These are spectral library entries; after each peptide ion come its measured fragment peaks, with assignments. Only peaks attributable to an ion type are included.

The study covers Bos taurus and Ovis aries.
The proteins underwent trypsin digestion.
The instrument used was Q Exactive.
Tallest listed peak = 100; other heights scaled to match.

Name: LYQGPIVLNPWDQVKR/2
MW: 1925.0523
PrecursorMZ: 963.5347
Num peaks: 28
136.0734 26 Imm-Y
175.1187 18 y1
183.1490 18 int PI-CO
185.1646 9 int IV-CO
186.0871 11 int QG
211.1437 12 int PI
213.1596 10 int IV
249.1592 34 a2
268.1651 11 int GPI
277.1546 18 b2
310.2117 19 int PIV
367.2335 11 int GPIV
405.2116 10 b3
462.2338 11 b4
530.3414 36 y4
645.3674 12 y5
732.9181 17 y12++
761.4294 23 y13++
771.4432 9 b7
816.4526 16 y14-H2O++
816.9485 28 y14-NH3++
825.4579 10 y14++
928.4969 100 y7
1025.5139 11 y8-NH3
1042.5405 74 y8
1155.6265 84 y9
1464.8184 39 y12
1521.8494 49 y13
Probability correct: 99%